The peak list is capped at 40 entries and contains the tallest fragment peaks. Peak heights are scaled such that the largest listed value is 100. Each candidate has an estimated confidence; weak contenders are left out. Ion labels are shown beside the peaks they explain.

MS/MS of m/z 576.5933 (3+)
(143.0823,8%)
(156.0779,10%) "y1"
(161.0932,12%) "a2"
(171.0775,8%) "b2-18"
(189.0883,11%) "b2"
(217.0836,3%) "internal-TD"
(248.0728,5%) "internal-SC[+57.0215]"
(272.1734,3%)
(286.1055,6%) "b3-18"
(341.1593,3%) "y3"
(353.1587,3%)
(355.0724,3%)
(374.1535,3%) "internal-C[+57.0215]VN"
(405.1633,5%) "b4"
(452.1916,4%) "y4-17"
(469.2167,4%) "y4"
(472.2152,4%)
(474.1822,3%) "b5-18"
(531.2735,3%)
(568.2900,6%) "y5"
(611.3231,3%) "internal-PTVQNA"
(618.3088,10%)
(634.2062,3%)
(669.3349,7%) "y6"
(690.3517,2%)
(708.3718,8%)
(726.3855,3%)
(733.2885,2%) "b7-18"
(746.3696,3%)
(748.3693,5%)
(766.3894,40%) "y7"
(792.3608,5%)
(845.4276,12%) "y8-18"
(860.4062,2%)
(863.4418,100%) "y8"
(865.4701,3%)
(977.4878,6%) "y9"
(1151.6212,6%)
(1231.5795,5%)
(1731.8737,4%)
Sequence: STDTSC[+57.0215]VNPPTVQNAH
Estimated probability: 99%
PTMs: carbamidomethylation on C6
Elemental formula: C69H110N22O28S
Monoisotopic mass: 1726.7581 Da
Explained intensity: 75%
Cleavages seen: 10 of 15

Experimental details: The sample was sourced from Homo sapiens. Sample conditions: material: laser-microdissected glomeruli (FFPE kidney biopsy); clinical group: C3 glomerulonephritis. Protease for the digest: trypsin.